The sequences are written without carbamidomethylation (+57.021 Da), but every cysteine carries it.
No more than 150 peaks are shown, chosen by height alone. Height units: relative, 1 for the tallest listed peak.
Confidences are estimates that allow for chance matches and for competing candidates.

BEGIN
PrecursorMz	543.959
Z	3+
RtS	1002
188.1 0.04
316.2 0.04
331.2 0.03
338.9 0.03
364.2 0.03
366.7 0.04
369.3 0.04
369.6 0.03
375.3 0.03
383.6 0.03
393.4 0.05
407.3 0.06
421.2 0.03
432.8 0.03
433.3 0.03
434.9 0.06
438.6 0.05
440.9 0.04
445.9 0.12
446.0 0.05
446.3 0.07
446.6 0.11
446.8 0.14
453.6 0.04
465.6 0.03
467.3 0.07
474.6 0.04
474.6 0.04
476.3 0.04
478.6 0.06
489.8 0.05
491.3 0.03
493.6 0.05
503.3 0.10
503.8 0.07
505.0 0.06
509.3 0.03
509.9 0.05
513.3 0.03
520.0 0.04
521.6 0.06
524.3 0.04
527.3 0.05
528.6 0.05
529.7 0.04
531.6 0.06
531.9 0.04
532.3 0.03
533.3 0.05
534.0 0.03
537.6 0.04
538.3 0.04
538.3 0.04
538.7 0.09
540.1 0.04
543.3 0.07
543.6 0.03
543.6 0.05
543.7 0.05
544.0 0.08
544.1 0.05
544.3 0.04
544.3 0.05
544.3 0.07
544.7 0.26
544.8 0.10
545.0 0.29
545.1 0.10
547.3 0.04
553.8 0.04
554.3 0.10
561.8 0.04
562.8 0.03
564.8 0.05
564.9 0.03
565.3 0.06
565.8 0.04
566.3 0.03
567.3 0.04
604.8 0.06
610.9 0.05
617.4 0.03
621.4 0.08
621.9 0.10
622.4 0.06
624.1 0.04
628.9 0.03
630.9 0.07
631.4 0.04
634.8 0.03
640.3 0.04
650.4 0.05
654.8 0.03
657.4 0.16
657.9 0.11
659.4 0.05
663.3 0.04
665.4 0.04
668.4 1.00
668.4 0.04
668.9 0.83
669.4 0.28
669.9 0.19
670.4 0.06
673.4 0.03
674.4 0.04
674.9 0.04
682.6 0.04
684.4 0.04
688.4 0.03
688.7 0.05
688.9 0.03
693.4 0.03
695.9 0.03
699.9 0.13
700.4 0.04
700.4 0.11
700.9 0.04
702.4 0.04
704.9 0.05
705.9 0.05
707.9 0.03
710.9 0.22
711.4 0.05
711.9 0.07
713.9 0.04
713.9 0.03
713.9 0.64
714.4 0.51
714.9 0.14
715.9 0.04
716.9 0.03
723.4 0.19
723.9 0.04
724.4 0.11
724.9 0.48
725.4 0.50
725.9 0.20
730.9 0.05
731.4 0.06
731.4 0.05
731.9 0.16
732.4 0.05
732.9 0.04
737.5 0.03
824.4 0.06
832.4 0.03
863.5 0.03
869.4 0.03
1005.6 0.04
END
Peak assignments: 467.3 y_4, 446.8 b_8^2+, 1005.6 b_9 +I, 503.3 b_9^2+, 445.9 b_13^3+, 724.9 b_14^2+ +I, 668.4 b_6 or b_13^2+
Peptide candidates:
1) KNLRVGSHITGGDIY (near certain, 99%)
PTMs: none
Molecular formula: C71H116N22O22
Calculated monoisotopic mass: 1628.8635 Da
Intensity explained: 15%
Bonds covered: 5 of 14
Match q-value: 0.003
Species: Homo sapiens
Peptide ends: one end was not made by the enzyme
Order taken from the database: K1-H8, T10-G11, G12-D13

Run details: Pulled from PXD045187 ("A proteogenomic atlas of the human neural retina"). Sample source (organism): Homo sapiens. Experimental condition: material: neural retina; clinical group: healthy (no visual impairment). Proteins were cut into peptides with chymotrypsin. MS instrument: timsTOF Pro 2. Fragment tolerance: 0.5 m/z.